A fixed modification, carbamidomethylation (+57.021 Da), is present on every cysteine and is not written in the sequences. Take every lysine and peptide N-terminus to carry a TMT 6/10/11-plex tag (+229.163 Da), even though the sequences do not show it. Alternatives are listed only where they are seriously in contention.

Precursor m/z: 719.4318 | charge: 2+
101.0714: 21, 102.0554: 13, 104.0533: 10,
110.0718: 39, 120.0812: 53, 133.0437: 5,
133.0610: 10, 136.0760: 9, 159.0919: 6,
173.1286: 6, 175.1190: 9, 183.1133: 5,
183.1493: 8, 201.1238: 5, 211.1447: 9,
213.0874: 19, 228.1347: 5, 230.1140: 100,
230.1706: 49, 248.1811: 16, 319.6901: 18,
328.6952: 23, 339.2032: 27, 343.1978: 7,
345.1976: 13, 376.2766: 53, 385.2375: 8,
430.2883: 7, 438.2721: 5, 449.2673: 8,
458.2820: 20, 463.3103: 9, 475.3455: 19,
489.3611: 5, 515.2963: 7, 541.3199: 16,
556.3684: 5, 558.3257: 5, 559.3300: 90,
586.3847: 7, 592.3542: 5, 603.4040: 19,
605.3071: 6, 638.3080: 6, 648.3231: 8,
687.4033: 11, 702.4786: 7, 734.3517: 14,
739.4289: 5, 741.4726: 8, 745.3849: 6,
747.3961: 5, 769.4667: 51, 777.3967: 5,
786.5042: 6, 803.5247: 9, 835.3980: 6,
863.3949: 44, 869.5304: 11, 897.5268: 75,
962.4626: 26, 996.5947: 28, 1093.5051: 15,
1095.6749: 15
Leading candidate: DITPLQVVLPN
Chance of being right: 99%
Other contenders: none close
Error: +3.4 ppm; Explained intensity: 49%; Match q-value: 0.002; Protein: Major vault protein (MVP, Q14764); Organism: Homo sapiens; Precursor neutral mass: 1436.849 Da; Peptide ends: one end was not made by the enzyme
Peak annotations: 101.07 [imm. Q] | 133.06 [y1] | 213.09 [y2-NH3] | 230.11 [y2] | 230.17 [cleaved tag] | 339.20 [internal PLQ] | 343.20 [y3] | 345.20 [b1] | 430.29 [a2] | 438.27 [internal PLQV] | 458.28 [b2] | 541.32 [b3-H2O] | 559.33 [b3] | 741.47 [a5] | 769.47 [b5] | 869.53 [a6] | 897.53 [b6] | 996.59 [b7]

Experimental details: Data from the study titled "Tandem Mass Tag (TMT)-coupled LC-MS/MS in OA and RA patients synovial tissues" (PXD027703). In terms of species, the sample is from Homo sapiens. Experimental condition: run type: fraction series; material: synovial tissue; mixed groups: rheumatoid arthritis pools and osteoarthritis pools; extract: high pH reversed-phase peptide fraction. Proteolysis was carried out with trypsin. Instrument: Q Exactive; fragmentation: HCD.